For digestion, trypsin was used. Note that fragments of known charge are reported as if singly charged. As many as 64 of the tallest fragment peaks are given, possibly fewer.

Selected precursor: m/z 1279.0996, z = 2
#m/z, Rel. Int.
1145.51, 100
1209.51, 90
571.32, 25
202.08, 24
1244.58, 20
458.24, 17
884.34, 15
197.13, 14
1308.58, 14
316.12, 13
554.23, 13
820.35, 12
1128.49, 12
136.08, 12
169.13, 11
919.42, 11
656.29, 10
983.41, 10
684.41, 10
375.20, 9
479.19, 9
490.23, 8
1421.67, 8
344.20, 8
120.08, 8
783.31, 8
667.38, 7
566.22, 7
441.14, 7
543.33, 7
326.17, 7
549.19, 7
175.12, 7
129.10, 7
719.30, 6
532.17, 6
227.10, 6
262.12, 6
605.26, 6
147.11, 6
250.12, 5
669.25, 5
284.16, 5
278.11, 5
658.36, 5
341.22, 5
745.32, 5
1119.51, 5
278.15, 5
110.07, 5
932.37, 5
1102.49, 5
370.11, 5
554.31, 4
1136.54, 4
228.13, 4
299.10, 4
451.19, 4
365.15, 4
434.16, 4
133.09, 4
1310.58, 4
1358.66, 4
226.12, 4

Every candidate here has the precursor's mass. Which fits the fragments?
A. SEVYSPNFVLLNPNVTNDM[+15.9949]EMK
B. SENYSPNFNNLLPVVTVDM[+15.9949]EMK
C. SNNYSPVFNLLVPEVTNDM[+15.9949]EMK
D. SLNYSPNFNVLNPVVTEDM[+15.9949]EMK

C: SNNYSPVFNLLVPEVTNDM[+15.9949]EMK. Ion matches (b and y): 8 for A, 4 for B, 15 for C and 7 for D.

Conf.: 90%
Competing matches: SNNYSPVFNLLVPEVTNDMEM[+15.9949]K [5%]
Annotated peaks (best match): imm. F = 120.08 | y1-H2O = 129.10 | imm. Y = 136.08 | y1 = 147.11 | b2 = 202.08 | y2 = 278.15 | int SPV = 284.16 | b3-NH3 = 299.10 | b3 = 316.12 | int VPE = 326.17 | int NLL = 341.22 | int PVF = 344.20 | int NYS = 365.15 | int FNL = 375.20 | a4 = 451.19 | int PVFN = 458.24 | b4 = 479.19 | y4-CH4SO = 490.23 | b5-NH3 = 549.19 | y4 = 554.23 | b5 = 566.22 | int PVFNL = 571.32 | y5-CH4SO = 605.26 | int PEVTND = 656.29 | y5 = 669.25 | int PVFNLL = 684.41 | y6-CH4SO = 719.30 | b7-NH3 = 745.32 | y6 = 783.31 | y7-CH4SO = 820.35 | y7 = 884.34 | y8-CH4SO = 919.42 | y8 = 983.41 | b10-NH3 = 1119.51 | b10 = 1136.54 | y10-CH4SO = 1145.51 | y10 = 1209.51 | y11-CH4SO = 1244.58 | y11 = 1308.58 | y12 = 1421.67